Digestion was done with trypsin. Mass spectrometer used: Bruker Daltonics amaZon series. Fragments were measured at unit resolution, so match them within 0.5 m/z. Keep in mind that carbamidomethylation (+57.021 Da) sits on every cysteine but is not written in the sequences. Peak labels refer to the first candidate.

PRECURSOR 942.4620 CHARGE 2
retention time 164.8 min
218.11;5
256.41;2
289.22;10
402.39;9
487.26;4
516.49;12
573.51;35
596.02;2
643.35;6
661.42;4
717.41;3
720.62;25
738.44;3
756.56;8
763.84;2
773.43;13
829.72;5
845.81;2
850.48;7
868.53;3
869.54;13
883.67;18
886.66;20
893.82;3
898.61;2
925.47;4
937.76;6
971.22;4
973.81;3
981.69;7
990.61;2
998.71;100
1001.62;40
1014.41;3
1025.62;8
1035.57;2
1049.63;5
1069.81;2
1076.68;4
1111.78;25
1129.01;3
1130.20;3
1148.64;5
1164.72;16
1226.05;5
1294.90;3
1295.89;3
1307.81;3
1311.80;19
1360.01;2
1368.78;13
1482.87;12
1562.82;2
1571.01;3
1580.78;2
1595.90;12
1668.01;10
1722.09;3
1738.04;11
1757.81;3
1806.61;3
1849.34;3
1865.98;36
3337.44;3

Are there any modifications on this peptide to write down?
No, none.

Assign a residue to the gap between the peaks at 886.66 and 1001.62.
The gap amounts to 114.96; the matching residue is aspartate (D) at residue mass 115.03.

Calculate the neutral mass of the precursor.
The expression (m/z − 1.00728) × 2 evaluates to 1882.909 Da.

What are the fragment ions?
[(289.22, "y3"), (402.39, "b4 or y4"), (516.49, "y5"), (573.51, "y6"), (643.35, "b6-NH3"), (720.62, "y7"), (756.56, "b7-NH3"), (773.43, "b7"), (868.53, "b8-H2O"), (869.54, "b8-NH3"), (883.67, "y8"), (886.66, "b8"), (981.69, "y9-NH3"), (998.71, "y9"), (1001.62, "b9"), (1111.78, "y10"), (1164.72, "b10"), (1294.90, "b11-NH3"), (1311.80, "b11"), (1368.78, "b12"), (1482.87, "b13 or y13"), (1595.90, "b14"), (1738.04, "b16")]

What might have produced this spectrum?
NLSSEEIIDYFGNLAAK - confident, 99%

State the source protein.
Enolase (eno, A0A975BAD1), residues 262 to 278.

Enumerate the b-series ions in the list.
b7, b8, b9, b10, b11, b12, b14 and b16.